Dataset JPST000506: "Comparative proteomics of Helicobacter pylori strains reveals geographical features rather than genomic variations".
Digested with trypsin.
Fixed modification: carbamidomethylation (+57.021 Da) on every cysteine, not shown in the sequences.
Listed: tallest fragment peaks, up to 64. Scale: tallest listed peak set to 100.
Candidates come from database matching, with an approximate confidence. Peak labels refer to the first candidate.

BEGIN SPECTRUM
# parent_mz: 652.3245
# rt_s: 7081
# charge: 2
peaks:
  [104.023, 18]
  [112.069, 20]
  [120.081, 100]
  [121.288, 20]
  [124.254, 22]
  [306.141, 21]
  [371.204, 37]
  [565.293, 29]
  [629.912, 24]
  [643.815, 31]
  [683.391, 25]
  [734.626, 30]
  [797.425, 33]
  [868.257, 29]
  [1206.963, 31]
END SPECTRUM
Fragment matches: y3 +HSK at 371.204, y6 +ALQ at 683.391, y7 +N at 797.425, y10^2 +FGQ at 565.293, prec-17^2 at 643.815, Imm-F at 120.081
Interpretation: SSFGQNALQHSK
Match confidence: probable, 90%
Molecular formula: C55H86N18O19
Calculated monoisotopic mass: 1302.6317 Da
Mass error: +2.1 ppm
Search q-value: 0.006
Protein's organism: Helicobacter pylori
Residues whose order the peaks leave open: F3-Q5, A7-Q9, H10-K12